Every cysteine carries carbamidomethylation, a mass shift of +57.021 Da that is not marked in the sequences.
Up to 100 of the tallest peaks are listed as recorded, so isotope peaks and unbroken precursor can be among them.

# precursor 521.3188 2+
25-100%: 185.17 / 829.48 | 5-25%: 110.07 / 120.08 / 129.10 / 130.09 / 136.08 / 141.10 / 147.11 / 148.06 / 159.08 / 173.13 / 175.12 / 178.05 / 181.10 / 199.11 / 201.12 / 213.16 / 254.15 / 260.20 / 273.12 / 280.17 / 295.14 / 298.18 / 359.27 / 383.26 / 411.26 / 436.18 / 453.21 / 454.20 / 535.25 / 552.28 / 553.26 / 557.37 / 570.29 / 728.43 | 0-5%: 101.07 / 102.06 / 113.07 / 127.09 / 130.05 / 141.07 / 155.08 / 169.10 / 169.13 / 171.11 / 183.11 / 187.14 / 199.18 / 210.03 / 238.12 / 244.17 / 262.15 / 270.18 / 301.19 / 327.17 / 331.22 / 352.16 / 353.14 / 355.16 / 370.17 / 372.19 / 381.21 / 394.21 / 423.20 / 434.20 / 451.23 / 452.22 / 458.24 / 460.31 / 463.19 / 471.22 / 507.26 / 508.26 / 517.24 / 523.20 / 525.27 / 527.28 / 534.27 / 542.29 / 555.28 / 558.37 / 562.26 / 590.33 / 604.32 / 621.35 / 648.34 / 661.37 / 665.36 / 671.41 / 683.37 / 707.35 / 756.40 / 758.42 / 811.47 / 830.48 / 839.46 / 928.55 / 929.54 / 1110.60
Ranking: {"IVTGNPTVIK": "99%"}
Elemental formula: C47H84N12O14
Theoretical neutral mass: 1040.6230 Da
Mass error: +0.0 ppm
Bonds covered: 9 of 9
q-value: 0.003
Measured neutral mass: 1040.623 Da
Cleavage: one end was not made by the enzyme
Order not shown by the fragments: none
Peak assignments:
y_1-H2O 129.10
y_1-NH3 130.09
y_1 147.11
a_2 185.17
b_2 213.16
y_2 260.20
y_5-H2O++ 270.18
internal TGN 273.12
internal PTV-H2O 280.17
internal PTV 298.18
y_3 359.27
internal VTGN 372.19
internal PTVI 411.26
y_4 460.31
y_5 557.37
y_5 isotope 558.37
b_7-H2O 665.36
y_6 671.41
b_7 683.37
y_7 728.43
y_8-H2O 811.47
y_8 829.48
y_8 isotope 830.48
y_9 928.55

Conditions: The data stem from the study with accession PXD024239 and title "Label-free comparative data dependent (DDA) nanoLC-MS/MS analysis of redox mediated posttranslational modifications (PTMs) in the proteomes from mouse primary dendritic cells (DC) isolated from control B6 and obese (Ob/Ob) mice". The sample comes from Mus musculus. Enzyme: trypsin. Source instrument: Q Exactive HF.